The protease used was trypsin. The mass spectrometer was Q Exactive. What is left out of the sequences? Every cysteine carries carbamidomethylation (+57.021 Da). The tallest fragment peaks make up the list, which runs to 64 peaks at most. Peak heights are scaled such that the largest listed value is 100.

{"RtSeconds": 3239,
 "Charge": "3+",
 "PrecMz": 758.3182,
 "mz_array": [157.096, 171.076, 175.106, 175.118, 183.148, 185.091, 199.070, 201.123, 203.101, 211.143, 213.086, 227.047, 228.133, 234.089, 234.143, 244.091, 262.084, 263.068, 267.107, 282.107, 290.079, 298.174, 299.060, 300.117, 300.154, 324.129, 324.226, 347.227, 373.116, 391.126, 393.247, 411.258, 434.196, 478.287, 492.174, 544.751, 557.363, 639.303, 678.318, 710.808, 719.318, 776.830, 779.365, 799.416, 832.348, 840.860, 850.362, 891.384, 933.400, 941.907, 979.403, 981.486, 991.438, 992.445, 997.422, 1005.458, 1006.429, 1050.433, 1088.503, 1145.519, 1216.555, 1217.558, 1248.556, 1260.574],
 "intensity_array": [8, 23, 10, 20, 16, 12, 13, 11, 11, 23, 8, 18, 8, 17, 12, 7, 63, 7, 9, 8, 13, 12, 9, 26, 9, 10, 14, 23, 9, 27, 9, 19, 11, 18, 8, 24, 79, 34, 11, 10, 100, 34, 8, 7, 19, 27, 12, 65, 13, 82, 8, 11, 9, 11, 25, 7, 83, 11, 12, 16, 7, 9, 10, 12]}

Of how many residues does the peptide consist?
Its length is 19 residues.

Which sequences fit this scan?
TCETTQDCPLAEGCGDRFR
Assignment confidence: 99%

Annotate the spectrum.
{"175.118": "y1 +R", "478.287": "y3 +RF", "434.196": "y7²⁺", "639.303": "y11²⁺", "719.318": "y12²⁺ +C", "776.830": "y13²⁺ +D", "840.860": "y14²⁺ +Q", "891.384": "y15²⁺ +T", "941.907": "y16²⁺ +T", "1006.429": "y17²⁺ +E", "262.084": "b2 +TC", "391.126": "b3 +E", "492.174": "b4 +T", "850.362": "y7-NH3", "979.403": "y8-NH3", "1050.433": "y9-NH3", "1260.574": "y11-NH3", "710.808": "y12-NH3²⁺", "832.348": "y14-NH3²⁺", "933.400": "y16-NH3²⁺", "997.422": "y17-H2O²⁺", "373.116": "b3-H2O", "234.089": "a2", "175.106": "int TT-CO", "183.148": "int PL-CO", "185.091": "int TT-H2O", "203.101": "int TT", "211.143": "int PL", "244.091": "int QD", "290.079": "int CE"}

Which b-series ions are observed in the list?
b2, b3 and b4.

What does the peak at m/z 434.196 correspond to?
Ion y7²⁺ is the peak at m/z 434.196: the last 7 residues (GCGDRFR), charge 2+.

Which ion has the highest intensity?
What appears at m/z 719.318 is y12²⁺, namely the last 12 residues (CPLAEGCGDRFR), charge 2+.